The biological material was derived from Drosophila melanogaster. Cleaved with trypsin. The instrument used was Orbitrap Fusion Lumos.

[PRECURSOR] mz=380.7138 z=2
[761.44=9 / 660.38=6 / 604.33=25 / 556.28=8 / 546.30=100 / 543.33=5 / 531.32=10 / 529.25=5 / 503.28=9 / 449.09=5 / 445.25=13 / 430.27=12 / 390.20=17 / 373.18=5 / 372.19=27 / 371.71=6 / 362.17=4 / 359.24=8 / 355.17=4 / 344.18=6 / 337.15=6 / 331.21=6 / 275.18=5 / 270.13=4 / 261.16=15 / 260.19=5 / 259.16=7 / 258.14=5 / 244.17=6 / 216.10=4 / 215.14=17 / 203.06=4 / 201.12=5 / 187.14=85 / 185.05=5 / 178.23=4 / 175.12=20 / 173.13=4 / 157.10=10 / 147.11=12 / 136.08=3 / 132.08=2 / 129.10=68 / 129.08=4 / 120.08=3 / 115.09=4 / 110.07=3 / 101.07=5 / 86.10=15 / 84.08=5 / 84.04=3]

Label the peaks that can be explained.
Imm-E-18 at 84.04, Imm-K-17 at 84.08, Imm-L/I at 86.10, a2 at 129.10, y1 at 147.11, b2 at 157.10, b3 at 258.14, y2 at 261.16, prec-18(2+) at 371.71, y3-18 at 372.19, y3 at 390.20, y4 at 503.28, y5 at 604.33

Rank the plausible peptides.
GVTIENK
Conf.: high, 95%

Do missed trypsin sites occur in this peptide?
No site was missed.